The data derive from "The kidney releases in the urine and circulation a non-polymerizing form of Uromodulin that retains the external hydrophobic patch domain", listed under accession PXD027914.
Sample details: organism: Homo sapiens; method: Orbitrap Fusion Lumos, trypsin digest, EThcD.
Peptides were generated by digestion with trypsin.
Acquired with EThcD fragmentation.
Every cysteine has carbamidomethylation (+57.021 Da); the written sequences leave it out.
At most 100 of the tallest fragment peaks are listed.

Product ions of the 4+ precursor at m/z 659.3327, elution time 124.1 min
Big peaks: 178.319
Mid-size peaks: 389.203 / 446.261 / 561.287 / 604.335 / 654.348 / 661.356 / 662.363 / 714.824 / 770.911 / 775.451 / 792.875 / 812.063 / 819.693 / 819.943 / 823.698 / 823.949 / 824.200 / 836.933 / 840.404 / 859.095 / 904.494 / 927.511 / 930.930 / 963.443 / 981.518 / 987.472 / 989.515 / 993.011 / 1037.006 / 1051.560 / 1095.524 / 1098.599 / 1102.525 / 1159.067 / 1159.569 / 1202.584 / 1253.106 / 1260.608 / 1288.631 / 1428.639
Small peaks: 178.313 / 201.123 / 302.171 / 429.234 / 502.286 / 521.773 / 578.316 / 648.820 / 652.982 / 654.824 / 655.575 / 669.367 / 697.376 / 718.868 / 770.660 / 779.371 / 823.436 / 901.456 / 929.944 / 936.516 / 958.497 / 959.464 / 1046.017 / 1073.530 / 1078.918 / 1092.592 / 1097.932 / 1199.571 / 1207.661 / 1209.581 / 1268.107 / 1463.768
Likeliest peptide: VTVEDCLEHVDNRFELVMLSTK (prob. 90%)
Modified residues: only the fixed ones
Theoretical neutral mass: 2633.2829 Da
Precursor mass error: +7.1 ppm
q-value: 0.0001
Order taken from the database: V3-E4, C6-L7, H9-V10
Labelled peaks: 792.875 = c13²⁺ | 1095.524 = z18²⁺ | 930.930 = c15²⁺ | 1051.560 = z9 | 561.287 = c5 | 1102.525 = c18²⁺ | 1159.569 = c19²⁺ isotope | 987.472 = c16²⁺ | 840.404 = z21³⁺ | 1253.106 = c21²⁺ | 775.451 = z7 | 963.443 = c8 | 836.933 = z14²⁺ | 1428.639 = c12 | 662.363 = z6 | 1037.006 = c17²⁺ | 446.261 = c4 | 604.335 = z10²⁺ | 812.063 = y20³⁺ | 904.494 = z8 | 661.356 = z11²⁺ | 1159.067 = c19²⁺ | 714.824 = c12²⁺ | 1202.584 = c20²⁺ | 429.234 = b4 | 901.456 = z15²⁺ | 1268.107 = y21²⁺ | 1199.571 = c10 | 1207.661 = z10 | 302.171 = internal LST | 669.367 = y11²⁺ | 654.824 = p-H2O⁴⁺ | 1209.581 = z20²⁺ | 201.123 = b2 | 1046.017 = y17²⁺ | 718.868 = z12²⁺